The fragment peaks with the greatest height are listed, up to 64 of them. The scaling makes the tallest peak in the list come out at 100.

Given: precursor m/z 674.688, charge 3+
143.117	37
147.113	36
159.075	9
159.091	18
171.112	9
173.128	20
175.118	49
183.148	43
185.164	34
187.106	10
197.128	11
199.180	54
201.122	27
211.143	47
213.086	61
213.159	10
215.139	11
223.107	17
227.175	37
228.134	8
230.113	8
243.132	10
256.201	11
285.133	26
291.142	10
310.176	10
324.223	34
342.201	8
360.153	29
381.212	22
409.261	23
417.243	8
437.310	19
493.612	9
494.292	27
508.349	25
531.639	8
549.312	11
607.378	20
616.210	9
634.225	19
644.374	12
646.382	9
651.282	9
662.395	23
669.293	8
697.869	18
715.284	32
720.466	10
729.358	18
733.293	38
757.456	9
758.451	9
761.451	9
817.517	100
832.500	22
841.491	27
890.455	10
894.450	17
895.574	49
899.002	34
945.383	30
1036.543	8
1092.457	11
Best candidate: FHDM[Oxidation]SVPDFLPLLLAYK
Reliability: confident, 99%
Other possibilities: none close
Molecular formula: C97H144N20O25S
Calculated mass: 2021.0332 Da
Intensity explained: 35%
Cleavages seen: 12 of 16
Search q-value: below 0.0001
Protein: Eukaryotic translation initiation factor 3 subunit L (PHATRDRAFT_1874, B7FV13)
Position in protein: 420-436
Neutral mass: 2021.042 Da
Order not shown by the fragments: F1-H2, D3-S5, P7-D8
Fragment matches: y(1) at 147.113; b(2) at 285.133; y(2) at 310.176; internal-PDF at 360.153; y(3) at 381.212; y(7) 2+ at 409.261; internal-LPLL at 437.310; y(4) at 494.292; internal-PLLLA at 508.349; y(5) at 607.378; b(5)-H2O at 616.210; b(5) at 634.225; b(6)-CH4SO at 669.293; b(6)-H2O at 715.284; y(6) at 720.466; b(6) at 733.293; y(7) at 817.517; b(8) at 945.383; b(9) at 1092.457

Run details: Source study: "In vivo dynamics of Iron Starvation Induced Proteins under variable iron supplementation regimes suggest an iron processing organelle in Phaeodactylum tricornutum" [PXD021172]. Sample species: Phaeodactylum tricornutum. Sample conditions: material: cells. Protease: trypsin. Instrument of acquisition: Q Exactive Plus.